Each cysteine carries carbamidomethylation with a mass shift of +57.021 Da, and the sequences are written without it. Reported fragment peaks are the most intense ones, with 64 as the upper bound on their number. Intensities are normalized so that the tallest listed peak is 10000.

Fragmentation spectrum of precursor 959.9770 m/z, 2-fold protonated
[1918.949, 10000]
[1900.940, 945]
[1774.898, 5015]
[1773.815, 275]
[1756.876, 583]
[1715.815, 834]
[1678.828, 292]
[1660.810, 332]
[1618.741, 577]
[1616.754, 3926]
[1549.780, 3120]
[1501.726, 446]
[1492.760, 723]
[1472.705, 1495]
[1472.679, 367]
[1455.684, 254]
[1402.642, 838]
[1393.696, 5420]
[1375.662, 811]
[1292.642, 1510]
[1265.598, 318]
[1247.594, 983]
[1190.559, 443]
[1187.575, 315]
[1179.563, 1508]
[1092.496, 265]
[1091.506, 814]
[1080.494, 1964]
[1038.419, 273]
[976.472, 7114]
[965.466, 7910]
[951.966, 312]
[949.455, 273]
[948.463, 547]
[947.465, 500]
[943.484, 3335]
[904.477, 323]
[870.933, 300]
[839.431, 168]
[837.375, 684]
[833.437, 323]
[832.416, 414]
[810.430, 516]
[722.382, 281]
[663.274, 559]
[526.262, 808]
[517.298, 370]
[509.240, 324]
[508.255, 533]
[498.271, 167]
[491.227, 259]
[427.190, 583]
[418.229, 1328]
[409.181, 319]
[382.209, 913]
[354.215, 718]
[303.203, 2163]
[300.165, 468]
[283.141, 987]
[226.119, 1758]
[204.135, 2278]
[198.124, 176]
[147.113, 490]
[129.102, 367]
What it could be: {"GSPQGVTLVDPNTNVDVGK and a sodium ion in place of a proton (+21.982 Da), position not fixed by the fragments": "90%"}
Precursor neutral mass: 1917.939 Da
Fragment annotation: y1+ (147.113), y2+ (204.135), y3+ (303.203), y4+ (418.229), y5+ (517.298), y9+ (943.484), y10+ (1080.494), y11+ (1179.563), y12+ (1292.642), y13+ (1393.696), y14+ (1492.760), y15+ (1549.780), y16++ (839.431), y17+ (1774.898), b5+ (427.190), b6+ (526.262), b10+ (976.472), b12+ (1187.575), b15+ (1501.726), b16+ (1616.754), b17+ (1715.815), y1-H2O+ (129.102), y16-NH3+ (1660.810), y17-H2O+ (1756.876), b5-H2O+ (409.181), b6-H2O+ (508.255), b6-NH3+ (509.240), b8-H2O+ (722.382), a6+ (498.271), p+ (1918.949), int(PQ-CO) (198.124), int(PQ) (226.119), int(PQG) (283.141), int(PQGV) (382.209)

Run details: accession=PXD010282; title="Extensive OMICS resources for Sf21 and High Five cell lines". The study's record names Spodoptera frugiperda and Trichoplusia ni. Conditions of this sample: strain: High Five; material: cells; extract: tryptic peptides, high pH reversed-phase prefractionated; method: MaxQuant Andromeda peak list, HCD FTMS. Protease used: trypsin. Fragment m/z values are singly charged equivalents where a charge could be assigned, and as recorded otherwise.